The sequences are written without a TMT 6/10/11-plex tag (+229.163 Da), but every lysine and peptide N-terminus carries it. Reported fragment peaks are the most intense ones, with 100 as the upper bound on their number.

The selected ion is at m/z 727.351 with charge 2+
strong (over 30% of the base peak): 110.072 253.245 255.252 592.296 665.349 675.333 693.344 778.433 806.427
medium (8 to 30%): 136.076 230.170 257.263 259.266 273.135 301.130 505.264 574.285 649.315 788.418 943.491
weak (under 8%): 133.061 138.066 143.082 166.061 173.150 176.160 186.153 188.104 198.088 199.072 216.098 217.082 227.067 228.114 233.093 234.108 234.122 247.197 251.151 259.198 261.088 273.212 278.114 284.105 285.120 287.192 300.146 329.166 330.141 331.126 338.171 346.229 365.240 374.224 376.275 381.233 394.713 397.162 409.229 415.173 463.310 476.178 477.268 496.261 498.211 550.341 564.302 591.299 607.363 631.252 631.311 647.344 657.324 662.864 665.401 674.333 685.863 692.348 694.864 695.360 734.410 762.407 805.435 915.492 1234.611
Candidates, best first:
1) GSMSTIHYNTN | almost certain
Modified residues: only the fixed ones
Molecular formula: C58[13C]4H97N16[15N]O21S
Theoretical neutral mass: 1452.6870 Da
Share of listed intensity explained: 70%
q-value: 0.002
Source protein: p54 protein (p54, O49927)
Residues: 334-344
Termini: one end was not made by the enzyme
Residues whose order the peaks leave open: Y8-N9
Peak annotations:
- immonium H, 110.072
- y_1, 133.061
- immonium Y, 136.076
- y_2-H2O, 216.098
- y_2-NH3, 217.082
- whole tag, 230.170
- y_2, 234.108
- IH internal, 251.151
- a_1, 259.198
- HY-CO internal, 273.135
- YN internal, 278.114
- b_1, 287.192
- HY internal, 301.130
- y_3-H2O, 330.141
- y_3-NH3, 331.126
- a_2, 346.229
- b_2, 374.224
- HYN internal, 415.173
- a_3, 477.268
- b_3, 505.264
- a_4, 564.302
- b_4-H2O, 574.285
- b_4, 592.296
- y_5-NH3, 631.252
- a_5, 665.349
- b_5-H2O, 675.333
- b_5, 693.344
- a_6, 778.433
- b_6-H2O, 788.418
- b_6, 806.427
- a_7, 915.492
- b_7, 943.491

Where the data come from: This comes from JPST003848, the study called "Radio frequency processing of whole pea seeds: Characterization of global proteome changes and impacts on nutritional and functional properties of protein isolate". Sampled organism(s): Lathyrus oleraceus subsp. oleraceus. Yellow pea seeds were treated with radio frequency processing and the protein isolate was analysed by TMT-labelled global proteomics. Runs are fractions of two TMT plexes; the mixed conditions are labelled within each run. Sample conditions: material: seed protein isolate. Enzyme used for proteolysis: trypsin. Spectra from Q Exactive.